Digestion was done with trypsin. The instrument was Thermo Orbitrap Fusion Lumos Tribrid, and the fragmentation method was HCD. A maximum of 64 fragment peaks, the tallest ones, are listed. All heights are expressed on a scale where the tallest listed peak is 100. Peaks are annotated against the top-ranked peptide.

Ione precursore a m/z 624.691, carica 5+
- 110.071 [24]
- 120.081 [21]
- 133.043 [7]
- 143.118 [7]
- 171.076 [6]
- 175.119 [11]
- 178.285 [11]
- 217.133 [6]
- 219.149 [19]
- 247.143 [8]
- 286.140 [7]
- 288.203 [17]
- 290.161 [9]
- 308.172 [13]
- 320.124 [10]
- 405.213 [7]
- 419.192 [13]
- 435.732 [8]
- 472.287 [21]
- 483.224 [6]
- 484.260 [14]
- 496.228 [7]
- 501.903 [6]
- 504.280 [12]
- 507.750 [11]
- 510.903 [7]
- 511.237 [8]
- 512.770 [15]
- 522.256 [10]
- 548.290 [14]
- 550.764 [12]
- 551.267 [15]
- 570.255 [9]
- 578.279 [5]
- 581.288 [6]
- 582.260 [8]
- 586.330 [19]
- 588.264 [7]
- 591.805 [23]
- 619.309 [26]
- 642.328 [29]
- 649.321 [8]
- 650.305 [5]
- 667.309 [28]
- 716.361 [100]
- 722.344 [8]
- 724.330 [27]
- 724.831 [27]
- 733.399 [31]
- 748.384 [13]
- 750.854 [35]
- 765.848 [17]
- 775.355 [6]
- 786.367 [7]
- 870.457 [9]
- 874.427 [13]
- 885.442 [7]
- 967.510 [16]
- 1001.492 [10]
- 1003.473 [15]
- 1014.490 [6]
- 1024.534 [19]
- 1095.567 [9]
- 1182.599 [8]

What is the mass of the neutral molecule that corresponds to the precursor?
Neutral mass = 5 × (m/z − 1.00728) = 3118.419 Da.

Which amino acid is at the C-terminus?
Arginine (R)

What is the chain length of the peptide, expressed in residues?
29 residues long.

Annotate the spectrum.
175.119 -> y1, 472.287 -> y4, 586.330 -> y5, 733.399 -> y6, 870.457 -> y7, 435.732 -> y7++, 967.510 -> y8, 484.260 -> y8++, 1024.534 -> y9, 512.770 -> y9++, 1095.567 -> y10, 548.290 -> y10++, 1182.599 -> y11, 591.805 -> y11++, 642.328 -> y12++, 722.344 -> y13++, 750.854 -> y14++, 786.367 -> y15++, 308.172 -> b3, 649.321 -> b6, 748.384 -> b7, 885.442 -> b8, 1014.490 -> b9, 507.750 -> b9++, 581.288 -> b10++, 667.309 -> b12++, 724.330 -> b13++, 483.224 -> b13+++, 290.161 -> b3-H2O, 765.848 -> b14-H2O++, 143.118 -> a2, 320.124 -> internal-FGD, 496.228 -> internal-PHFN, 110.071 -> imm. H, 120.081 -> imm. F, 133.043 -> imm. C(cam), 724.831 -> b13++ M+1

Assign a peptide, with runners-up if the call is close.
GLHGFHVHEFGDNTAGC(+57.02)TSAGPHFNPLSR
ID confidence: confident, 99%

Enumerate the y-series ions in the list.
y1, y4, y5, y6, y7, y8, y9, y10, y11, y12, y13, y14 and y15.

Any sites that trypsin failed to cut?
None were missed.